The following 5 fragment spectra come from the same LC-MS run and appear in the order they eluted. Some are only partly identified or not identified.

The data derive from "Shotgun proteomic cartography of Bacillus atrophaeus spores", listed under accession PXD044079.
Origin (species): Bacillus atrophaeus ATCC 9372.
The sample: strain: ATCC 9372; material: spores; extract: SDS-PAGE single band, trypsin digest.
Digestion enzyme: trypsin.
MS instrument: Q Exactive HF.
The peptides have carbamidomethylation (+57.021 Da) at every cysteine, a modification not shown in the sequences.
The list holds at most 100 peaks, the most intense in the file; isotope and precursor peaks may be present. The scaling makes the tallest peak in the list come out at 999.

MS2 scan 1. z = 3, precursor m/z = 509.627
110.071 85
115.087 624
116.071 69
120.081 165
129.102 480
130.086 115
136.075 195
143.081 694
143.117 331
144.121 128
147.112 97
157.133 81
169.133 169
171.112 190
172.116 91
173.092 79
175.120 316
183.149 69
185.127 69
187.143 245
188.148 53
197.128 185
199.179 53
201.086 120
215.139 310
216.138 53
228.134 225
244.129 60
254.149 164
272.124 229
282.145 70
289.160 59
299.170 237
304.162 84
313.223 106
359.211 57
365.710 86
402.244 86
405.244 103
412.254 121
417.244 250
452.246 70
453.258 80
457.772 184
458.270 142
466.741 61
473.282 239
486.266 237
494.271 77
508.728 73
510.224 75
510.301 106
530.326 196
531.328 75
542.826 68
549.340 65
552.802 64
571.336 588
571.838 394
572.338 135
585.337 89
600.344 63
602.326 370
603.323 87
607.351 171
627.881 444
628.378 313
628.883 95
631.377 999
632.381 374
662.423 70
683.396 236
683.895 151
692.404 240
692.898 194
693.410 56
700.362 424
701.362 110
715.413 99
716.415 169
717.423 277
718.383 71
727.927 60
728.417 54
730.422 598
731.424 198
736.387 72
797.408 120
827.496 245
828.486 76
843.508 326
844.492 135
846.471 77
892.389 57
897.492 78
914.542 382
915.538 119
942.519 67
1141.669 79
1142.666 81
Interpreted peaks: a2+ 115.087, b2+ 143.081, y1+ 175.120, int LGG 228.134, a3+ 244.129, b3+ 272.124, y2+ 289.160, int ALN 299.170, int AIK 313.223, y6++ 365.710, y3+ 402.244, y8++ 457.772, y8++ isotope 458.270, y4+ 473.282, y10++ 542.826, y11++ 571.336, y11++ isotope 571.838, y11++ 2nd isotope 572.338, y5+ 602.326, y5+ isotope 603.323, y12++ 627.881, y12++ isotope 628.378, y12++ 2nd isotope 628.883, y13-H2O++ 683.396, y13-H2O++ isotope 683.895, y13++ 692.404, y14++ 727.927, y6+ 730.422, y6+ isotope 731.424, y7+ 843.508, y8+ 914.542, y8+ isotope 915.538, y11+ 1141.669, y11+ isotope 1142.666
Putative peptide: AAELGGIAIKEALNR as its M+1 isotope
ID confidence: very likely
Matched intensity: 46%
Bond coverage: 13 of 14
Order not fixed by the main ion series: G6-I7

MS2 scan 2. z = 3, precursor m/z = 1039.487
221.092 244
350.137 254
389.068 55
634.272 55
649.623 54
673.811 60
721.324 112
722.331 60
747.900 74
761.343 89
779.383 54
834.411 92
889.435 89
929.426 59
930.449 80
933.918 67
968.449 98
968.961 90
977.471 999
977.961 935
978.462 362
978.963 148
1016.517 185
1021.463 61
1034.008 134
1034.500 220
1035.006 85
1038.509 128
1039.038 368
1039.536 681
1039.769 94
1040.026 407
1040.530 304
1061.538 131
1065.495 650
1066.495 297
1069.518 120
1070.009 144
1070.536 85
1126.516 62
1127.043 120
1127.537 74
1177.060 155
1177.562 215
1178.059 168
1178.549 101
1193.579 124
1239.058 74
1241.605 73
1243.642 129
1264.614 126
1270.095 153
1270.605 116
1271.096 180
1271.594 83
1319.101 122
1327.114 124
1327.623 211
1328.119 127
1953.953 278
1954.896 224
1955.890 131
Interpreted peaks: b2+ 221.092, b3+ 350.137, y8+ 968.449, y17++ 977.471, y18++ 1034.008, y18++ isotope 1034.500, y18++ 2nd isotope 1035.006, y9+ 1065.495, y9+ isotope 1066.495, y19++ 1069.518, y21++ 1177.060, y21++ isotope 1177.562, y21++ 2nd isotope 1178.059, y10+ 1193.579, y22++ 1241.605, y11+ 1264.614, y23++ 1270.095, y23++ isotope 1270.605, y23++ 2nd isotope 1271.096, y23++ 3rd isotope 1271.594, y24-NH3++ 1319.101, y17+ 1953.953
Putative peptide: GYELN[Deamidated]GETNALPFQTSEAKPSNESYNVR
ID confidence: toss-up
Alternative assignments: GYELNGETNALPFQTSEAKPSNESYNVR as its M+1 isotope (long shot)

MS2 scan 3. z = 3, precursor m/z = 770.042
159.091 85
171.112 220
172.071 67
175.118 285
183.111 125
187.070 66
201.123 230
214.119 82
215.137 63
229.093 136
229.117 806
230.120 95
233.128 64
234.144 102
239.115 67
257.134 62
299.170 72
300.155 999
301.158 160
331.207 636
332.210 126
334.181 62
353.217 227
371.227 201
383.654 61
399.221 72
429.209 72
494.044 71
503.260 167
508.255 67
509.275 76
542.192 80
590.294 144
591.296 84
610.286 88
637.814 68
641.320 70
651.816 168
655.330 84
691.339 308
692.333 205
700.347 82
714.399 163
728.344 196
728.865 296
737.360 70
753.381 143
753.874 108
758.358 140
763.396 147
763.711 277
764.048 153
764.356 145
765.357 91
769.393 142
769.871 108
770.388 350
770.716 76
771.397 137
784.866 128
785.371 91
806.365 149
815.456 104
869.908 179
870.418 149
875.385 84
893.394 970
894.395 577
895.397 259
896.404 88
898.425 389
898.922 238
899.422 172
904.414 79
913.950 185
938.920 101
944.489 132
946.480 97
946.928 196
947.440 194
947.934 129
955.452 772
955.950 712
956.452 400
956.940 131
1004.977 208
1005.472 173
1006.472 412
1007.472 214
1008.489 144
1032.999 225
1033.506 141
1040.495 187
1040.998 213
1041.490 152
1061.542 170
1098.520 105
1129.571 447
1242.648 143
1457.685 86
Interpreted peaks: none
Putative peptide: unknown

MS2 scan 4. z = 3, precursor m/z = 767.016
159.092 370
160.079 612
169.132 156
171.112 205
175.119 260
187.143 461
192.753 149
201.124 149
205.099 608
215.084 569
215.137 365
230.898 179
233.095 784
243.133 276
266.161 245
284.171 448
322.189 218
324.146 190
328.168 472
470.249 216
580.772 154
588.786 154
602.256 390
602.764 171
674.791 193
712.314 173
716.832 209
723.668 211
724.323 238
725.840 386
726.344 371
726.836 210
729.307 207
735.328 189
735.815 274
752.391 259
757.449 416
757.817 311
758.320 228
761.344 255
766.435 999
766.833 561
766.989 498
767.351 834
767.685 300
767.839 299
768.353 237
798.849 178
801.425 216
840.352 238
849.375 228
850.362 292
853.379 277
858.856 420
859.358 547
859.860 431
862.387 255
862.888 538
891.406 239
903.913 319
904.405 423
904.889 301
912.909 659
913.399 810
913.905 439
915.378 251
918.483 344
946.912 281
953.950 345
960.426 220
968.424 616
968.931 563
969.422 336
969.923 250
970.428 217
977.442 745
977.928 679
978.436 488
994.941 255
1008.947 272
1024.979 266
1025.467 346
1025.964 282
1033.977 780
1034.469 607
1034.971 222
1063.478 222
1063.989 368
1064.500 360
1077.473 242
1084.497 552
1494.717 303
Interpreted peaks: immonium W 159.092, int TI-CO 187.143, a2+ 205.099, b2-H2O+ 215.084, int TI 215.137, b2+ 233.095, int IE 243.133, y2-H2O+ 266.161, y2+ 284.171, int WH 324.146, b3-H2O+ 328.168, y3+ 470.249, y11-H2O++ 716.832, y11++ 725.840, y11++ isotope 726.344, parent-NH3+++ 761.344, y14-H2O++ 853.379, y14++ 862.387, y15-H2O++ 903.913, y15-NH3++ 904.405, y15++ 912.909, y16-H2O++ 968.424, y16-H2O++ isotope 968.931, y16++ 977.442, y17-H2O++ 1024.979, y17-NH3++ 1025.467, y17-NH3++ isotope 1025.964, y17++ 1033.977, y17++ isotope 1034.469, y17++ 2nd isotope 1034.971, y18++ 1084.497
Putative peptide: MTIETGSEPQVYNVEIWHK, carrying a calcium ion in place of two protons (+37.947 Da) at an undetermined site
ID confidence: toss-up

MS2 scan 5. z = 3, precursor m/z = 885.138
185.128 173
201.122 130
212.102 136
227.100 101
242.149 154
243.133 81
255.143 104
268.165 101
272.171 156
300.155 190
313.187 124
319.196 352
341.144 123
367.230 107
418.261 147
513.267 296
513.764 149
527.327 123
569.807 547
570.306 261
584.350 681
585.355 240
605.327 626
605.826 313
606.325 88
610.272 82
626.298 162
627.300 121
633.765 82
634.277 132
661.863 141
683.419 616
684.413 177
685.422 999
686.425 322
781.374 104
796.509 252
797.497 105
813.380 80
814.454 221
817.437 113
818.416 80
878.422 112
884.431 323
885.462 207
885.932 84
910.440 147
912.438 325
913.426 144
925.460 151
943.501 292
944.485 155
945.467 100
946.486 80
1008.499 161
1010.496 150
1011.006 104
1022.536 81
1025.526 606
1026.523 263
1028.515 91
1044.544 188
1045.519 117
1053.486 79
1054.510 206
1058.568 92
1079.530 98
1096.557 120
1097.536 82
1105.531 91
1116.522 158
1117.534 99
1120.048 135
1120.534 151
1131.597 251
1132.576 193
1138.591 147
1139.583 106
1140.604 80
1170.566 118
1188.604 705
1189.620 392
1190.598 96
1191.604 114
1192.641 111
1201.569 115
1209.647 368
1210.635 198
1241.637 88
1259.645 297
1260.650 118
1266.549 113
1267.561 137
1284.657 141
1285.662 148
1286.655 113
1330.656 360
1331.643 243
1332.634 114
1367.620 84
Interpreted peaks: b2+ 185.128, y2-NH3+ 201.122, b3+ 242.149, int PGL 268.165, b4+ 313.187, y3+ 319.196, int PGLV 367.230, y4+ 418.261, b7-NH3+ 610.272, y7+ 685.422, y7+ isotope 686.425, y8+ 814.454, b10+ 912.438, y9+ 943.501, b11-NH3+ 1008.499, b11+ 1025.526, b11+ isotope 1026.523, y10+ 1044.544, y11+ 1131.597, b12+ 1138.591, y12+ 1188.604, b13-NH3+ 1192.641, b13+ 1209.647, y13-H2O+ 1241.637, y13+ 1259.645, y13+ isotope 1260.650, y14+ 1330.656
Putative peptide: AIGAANEGVELLALAAGSTEEPGLVTAK as its M+1 isotope
ID confidence: near certain
Matched intensity: 37%
Bond coverage: 17 of 27
Order not fixed by the main ion series: A1-I2, A5-E10, P22-L24, T26-K28